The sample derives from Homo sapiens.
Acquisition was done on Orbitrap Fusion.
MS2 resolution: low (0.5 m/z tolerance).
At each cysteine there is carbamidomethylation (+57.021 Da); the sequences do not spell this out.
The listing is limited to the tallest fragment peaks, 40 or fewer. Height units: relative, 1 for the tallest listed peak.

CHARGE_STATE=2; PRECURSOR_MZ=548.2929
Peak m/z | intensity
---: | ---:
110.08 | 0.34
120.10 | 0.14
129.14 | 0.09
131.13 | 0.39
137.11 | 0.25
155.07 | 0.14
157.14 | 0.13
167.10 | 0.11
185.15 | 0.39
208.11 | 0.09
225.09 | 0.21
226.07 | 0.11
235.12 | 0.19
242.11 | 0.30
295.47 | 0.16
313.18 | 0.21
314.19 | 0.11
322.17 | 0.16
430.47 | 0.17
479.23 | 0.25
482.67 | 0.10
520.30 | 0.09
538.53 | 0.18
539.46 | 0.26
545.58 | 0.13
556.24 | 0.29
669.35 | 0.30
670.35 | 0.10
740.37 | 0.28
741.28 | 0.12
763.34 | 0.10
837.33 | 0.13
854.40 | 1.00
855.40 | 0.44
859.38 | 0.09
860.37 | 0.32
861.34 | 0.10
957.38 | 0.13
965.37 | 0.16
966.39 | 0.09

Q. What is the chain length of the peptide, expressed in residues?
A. Number of residues: 9.

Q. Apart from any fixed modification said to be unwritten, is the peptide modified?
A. Yes. To be listed: a heavy SILAC label on R9.

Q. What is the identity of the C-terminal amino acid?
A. The residue is arginine (R).

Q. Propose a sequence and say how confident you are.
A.
* LQNALNEQR(+10.01) - very high

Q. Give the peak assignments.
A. 167.10 -> y1-H2O | 185.15 -> y1 | 225.09 -> b2-NH3 | 242.11 -> b2 | 313.18 -> y2 | 539.46 -> prec-H2O 2+ | 556.24 -> y4 | 669.35 -> y5 | 670.35 -> y5 iso1 | 740.37 -> y6 | 741.28 -> y6 iso1 | 854.40 -> y7 | 855.40 -> y7 iso1

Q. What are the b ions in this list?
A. b2.

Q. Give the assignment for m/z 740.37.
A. The peak at m/z 740.37 is y6: the last 6 residues (ALNEQR), charge 1+.